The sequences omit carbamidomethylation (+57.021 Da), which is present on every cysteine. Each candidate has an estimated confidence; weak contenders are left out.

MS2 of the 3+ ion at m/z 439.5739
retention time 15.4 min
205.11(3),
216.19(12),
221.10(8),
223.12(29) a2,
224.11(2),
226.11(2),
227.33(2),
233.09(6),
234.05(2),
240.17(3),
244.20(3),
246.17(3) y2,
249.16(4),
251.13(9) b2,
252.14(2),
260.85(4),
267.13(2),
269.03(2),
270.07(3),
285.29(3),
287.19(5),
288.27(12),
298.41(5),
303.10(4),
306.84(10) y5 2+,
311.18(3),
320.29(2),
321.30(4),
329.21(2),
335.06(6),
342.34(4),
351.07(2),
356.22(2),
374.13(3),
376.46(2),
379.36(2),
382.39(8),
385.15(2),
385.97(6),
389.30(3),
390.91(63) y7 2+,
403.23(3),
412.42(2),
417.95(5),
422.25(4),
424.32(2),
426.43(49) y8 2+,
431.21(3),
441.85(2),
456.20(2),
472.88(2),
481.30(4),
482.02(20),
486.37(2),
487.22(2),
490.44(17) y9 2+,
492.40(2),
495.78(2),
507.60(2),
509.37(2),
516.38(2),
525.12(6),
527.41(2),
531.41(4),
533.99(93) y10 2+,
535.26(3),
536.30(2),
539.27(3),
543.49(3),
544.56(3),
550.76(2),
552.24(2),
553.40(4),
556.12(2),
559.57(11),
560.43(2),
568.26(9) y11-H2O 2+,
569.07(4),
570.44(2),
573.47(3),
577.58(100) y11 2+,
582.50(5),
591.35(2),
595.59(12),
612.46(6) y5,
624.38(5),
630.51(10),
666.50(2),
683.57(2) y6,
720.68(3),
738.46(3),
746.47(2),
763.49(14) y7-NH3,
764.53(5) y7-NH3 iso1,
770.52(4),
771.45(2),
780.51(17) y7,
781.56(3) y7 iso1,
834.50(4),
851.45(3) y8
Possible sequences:
1. YSSQAPAPLRAR (prob. 99%)
Modified residues: none
Calculated mass: 1315.6997 Da
Intensity explained: 58%
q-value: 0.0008
Source protein: Aggrecan core protein (CELE_T23E7.2, H2KZS2)
Protein's organism: Caenorhabditis elegans
Measured neutral mass: 1315.700 Da
Order not fixed by the main ion series: P8-R10, A11-R12

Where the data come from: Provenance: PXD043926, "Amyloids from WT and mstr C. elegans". Organism(s): Caenorhabditis elegans. Conditions of this sample: strain: N2; genotype: wild type; material: whole worms; time: young adult; extract: amyloid enrichment (water-recovered, NaCl-precipitated insoluble fraction). Digestion of the proteins employed trypsin. Instrument: Orbitrap Fusion Lumos (fragmentation by HCD). Fragment m/z values are accurate only to about 0.5.